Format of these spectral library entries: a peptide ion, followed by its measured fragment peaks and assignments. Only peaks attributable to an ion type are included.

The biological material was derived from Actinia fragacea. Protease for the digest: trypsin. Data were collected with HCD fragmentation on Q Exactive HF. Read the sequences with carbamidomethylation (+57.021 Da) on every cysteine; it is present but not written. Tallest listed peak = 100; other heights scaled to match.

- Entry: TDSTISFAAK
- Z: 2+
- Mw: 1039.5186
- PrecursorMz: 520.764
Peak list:
    939.474;18 <y9>
    824.447;72 <y8>
    737.414;29 <y7>
    636.368;49 <y6>
    523.285;76 <y5>
    436.253;23 <y4>
    387.146;12 <b4-H2O>
    377.181;11 <int SFAA>
    306.143;18 <int SFA>
    304.113;12 <b3>
    289.186;32 <y3>
    286.102;17 <b3-H2O>
    235.106;9 <int SF>
    218.149;22 <y2>
    217.081;100 <b2>
    201.122;7 <y2-NH3>
    189.086;83 <a2>
    147.112;26 <y1>
    143.081;75 <int AA>
    130.086;15 <y1-NH3>
    129.102;28 <y1-H2O>
    120.080;35 <F immonium>
Reliability: confident, 99%

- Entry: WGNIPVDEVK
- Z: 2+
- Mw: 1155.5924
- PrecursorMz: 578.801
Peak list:
    970.516;21 <y9>
    953.487;3 <y9-NH3>
    913.489;6 <y8>
    799.455;9 <y7>
    686.368;100 <y6>
    589.317;7 <y5>
    540.263;16 <int PVDEV>
    490.249;15 <y4>
    454.207;8 <b4-NH3>
    441.196;39 <int PVDE>
    375.221;9 <y3>
    358.149;44 <b3>
    357.211;7 <y3-H2O>
    344.143;8 <int VDE>
    341.123;23 <b3-NH3>
    312.154;16 <int PVD>
    246.180;9 <y2>
    245.076;5 <int DE>
    244.107;23 <b2>
    211.143;3 <int IP>
    197.128;9 <int PV>
    169.133;9 <int PV-CO>
    159.091;71 <W immonium>
    147.112;17 <y1>
    130.086;8 <y1-NH3>
    129.102;14 <y1-H2O>
Reliability: confident, 99%